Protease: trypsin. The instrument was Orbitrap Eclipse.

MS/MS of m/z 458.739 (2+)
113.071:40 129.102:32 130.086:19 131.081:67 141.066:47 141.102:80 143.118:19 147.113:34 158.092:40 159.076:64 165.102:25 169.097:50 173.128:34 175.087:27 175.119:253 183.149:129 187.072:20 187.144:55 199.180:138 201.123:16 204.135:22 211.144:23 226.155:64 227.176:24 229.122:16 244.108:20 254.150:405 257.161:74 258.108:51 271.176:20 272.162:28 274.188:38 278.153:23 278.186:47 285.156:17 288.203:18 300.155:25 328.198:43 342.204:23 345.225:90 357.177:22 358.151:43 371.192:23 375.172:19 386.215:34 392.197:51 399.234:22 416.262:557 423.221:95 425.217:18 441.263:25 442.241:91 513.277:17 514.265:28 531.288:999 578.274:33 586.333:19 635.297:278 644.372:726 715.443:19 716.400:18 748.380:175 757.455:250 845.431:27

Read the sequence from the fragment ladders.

The precursor appears at m/z 458.739 with charge 2+; its neutral mass is 915.463 Da.

y series | from C-terminus | start H2O + H+ (19.018):
y1 147.113: +128.095 = K
y2 278.153: +131.040 = M
y3 392.197: +114.044 = N
y4 578.274: +186.077 = W
y5 635.297: +57.023 = G
y6 748.380: +113.083 = L/I
y7 845.431: +97.051 = P
Mass difference, last y ion to MH+: 71.04 = A

Matched to APIGWNMK, 915.464 Da calc. These steps cannot tell L from I.

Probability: 99%
Peak identities: 147.113: y(1) | 278.153: y(2) | 392.197: y(3) | 578.274: y(4) | 635.297: y(5) | 748.380: y(6) | 845.431: y(7) | 423.221: y(7)++ | 169.097: b(2) | 129.102: y(1)-H2O | 130.086: y(1)-NH3 | 375.172: y(3)-NH3 | 141.102: a(2)
Further peaks fit a co-eluting peptide: GTLLDAAVR [z=2] - 159.076: b(2) | 175.119: y(1) | 272.162: b(3) | 274.188: y(2) | 345.225: y(3) | 416.262: y(4) | 531.288: y(5) | 644.372: y(6) | 757.455: y(7)